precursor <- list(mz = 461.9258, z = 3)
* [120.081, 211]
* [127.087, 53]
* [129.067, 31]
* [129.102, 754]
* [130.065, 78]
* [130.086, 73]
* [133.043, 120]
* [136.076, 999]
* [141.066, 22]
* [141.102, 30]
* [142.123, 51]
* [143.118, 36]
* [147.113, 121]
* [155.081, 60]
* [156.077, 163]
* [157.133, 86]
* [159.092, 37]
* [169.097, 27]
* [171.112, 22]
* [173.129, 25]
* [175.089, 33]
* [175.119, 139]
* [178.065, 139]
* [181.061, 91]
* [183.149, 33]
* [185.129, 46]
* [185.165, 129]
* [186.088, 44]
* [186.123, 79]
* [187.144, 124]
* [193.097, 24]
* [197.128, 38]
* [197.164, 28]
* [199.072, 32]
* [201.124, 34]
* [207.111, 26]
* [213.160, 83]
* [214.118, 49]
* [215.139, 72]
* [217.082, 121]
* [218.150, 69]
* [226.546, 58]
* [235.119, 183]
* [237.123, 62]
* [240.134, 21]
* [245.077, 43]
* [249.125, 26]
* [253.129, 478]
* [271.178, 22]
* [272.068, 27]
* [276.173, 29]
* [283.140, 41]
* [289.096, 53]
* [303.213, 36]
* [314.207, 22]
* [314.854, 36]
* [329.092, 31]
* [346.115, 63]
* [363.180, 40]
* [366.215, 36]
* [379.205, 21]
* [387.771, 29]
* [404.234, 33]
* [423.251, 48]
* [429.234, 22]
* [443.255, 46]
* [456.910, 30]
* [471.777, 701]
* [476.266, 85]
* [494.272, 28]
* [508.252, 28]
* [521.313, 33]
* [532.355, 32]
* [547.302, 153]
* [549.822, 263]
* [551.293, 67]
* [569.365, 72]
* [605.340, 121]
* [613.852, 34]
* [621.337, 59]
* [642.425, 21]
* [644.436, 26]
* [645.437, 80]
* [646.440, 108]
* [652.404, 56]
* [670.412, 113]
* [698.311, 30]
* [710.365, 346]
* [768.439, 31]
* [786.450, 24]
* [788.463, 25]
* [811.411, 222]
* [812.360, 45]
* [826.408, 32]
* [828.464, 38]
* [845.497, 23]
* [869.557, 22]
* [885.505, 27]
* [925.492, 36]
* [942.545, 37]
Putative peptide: KIIVDTYGGAIPH
Probability: 95%
Molecular formula: C64H102N16O18; Theoretical neutral mass: 1382.7558 Da; Error: -0.2 ppm; Source protein: S-adenosylmethionine synthase (metK, H9UAG0); Taxon: Fervidobacterium pennivorans
What each peak is: 136.076 -> immonium Y; 156.077 -> y1; 186.088 -> int(GGA); 235.119 -> y2-H2O; 253.129 -> y2; 366.215 -> y3; 429.234 -> int(IVDT); 494.272 -> y5; 551.293 -> y6; 569.365 -> b5; 652.404 -> b6-H2O; 670.412 -> b6

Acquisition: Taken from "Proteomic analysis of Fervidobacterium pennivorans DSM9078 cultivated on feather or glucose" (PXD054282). The origin of the sample is Fervidobacterium pennivorans DSM 9078. The sample: strain: DSM 9078; genome: CP003260. Proteins were subjected to digestion with trypsin. For these measurements the instrument was Orbitrap Exploris 480.